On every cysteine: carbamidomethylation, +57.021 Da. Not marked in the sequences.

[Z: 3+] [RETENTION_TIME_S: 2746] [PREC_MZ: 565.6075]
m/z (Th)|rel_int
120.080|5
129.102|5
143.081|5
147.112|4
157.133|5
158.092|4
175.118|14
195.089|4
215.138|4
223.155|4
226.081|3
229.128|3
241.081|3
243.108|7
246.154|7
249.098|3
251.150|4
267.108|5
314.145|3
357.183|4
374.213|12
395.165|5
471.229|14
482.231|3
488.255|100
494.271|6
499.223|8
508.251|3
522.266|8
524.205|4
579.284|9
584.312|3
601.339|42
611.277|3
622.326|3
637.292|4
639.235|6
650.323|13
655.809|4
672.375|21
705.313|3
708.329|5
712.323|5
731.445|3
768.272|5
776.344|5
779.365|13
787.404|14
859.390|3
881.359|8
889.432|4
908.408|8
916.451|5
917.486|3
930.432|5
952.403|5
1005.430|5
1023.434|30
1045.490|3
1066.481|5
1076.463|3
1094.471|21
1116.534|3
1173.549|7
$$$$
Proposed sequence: AAIEHGAEEDAINQAR (confidence 99%)
Elemental formula: C69H111N23O27
Error: -0.8 ppm
Explained intensity: 77%
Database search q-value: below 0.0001
Order not fixed by the main ion series: I3-E4
Fragment matches: 175.118 [y1]; 246.154 [y2]; 374.213 [y3]; 488.255 [y4]; 601.339 [y5]; 672.375 [y6]; 787.404 [y7]; 916.451 [y8]; 1045.490 [y9]; 1116.534 [y10]; 1173.549 [y11]; 655.809 [y12++]; 143.081 [b2]; 522.266 [b5]; 579.284 [b6]; 650.323 [b7]; 779.365 [b8]; 908.408 [b9]; 1023.434 [b10]; 1094.471 [b11]; 158.092 [y1-NH3]; 229.128 [y2-NH3]; 357.183 [y3-NH3]; 471.229 [y4-NH3]; 584.312 [y5-NH3]; 1005.430 [b10-H2O]; 1076.463 [b11-H2O]; 494.271 [a5]; 622.326 [a7]; 1066.481 [a11]; 195.089 [int. HG]; 243.108 [int. NQ]; 249.098 [int. EH-H2O]; 267.108 [int. EH]; 314.145 [int. NQA]; 395.165 [int. EHGA]

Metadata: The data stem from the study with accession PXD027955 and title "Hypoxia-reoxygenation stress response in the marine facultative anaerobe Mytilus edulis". In terms of species, the sample is from Mytilus edulis. Enzyme: trypsin. Acquisition instrument: Q Exactive.